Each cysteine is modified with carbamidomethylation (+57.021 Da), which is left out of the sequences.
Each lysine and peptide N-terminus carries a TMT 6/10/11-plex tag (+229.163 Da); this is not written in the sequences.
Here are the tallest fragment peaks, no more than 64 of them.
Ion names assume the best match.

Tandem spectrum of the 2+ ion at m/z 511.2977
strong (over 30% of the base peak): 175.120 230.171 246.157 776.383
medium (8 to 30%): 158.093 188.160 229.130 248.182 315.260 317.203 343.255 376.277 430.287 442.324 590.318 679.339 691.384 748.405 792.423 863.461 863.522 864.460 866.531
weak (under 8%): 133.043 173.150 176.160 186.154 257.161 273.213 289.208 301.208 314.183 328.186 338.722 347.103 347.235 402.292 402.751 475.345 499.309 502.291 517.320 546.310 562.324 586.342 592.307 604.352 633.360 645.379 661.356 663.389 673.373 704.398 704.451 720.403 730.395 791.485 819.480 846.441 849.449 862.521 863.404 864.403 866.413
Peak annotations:
175.120,y1 +R
592.307,y6
679.339,y7 +S
343.255,b1 +L
430.287,b2 +S
517.320,b3 +S
604.352,b4 +S
691.384,b5 +S
748.405,b6 +G
158.093,y1-NH3
257.161,y2-NH3
314.183,y3-NH3
499.309,b3-H2O
586.342,b4-H2O
673.373,b5-H2O
730.395,b6-H2O
315.260,a1
402.292,a2
663.389,a5
502.291,precursor-H2O++
230.171,intact tag
Top candidate: LSSSSGVR [0.99]
Chemical formula: C39[13C]4H77N12[15N]O15
Calculated mass: 1020.5767 Da
Mass error: +4.1 ppm
Explained intensity: 42%
Backbone bonds with an ion: 7 of 7
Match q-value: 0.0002
Source protein: Phosphoglucomutase-like protein 5 (Pgm5, Q8BZF8)
Location: 509-516
Protein's organism: Mus musculus
Observed mass: 1020.581 Da
Residues the ladder does not order: none

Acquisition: Sample: Mus musculus. Sample details: material: spinal cord, Triton X-100 insoluble fraction; extract: 0.5% Triton X-100 insoluble fraction. The proteins had been digested by trypsin. MS used: Orbitrap Fusion Lumos.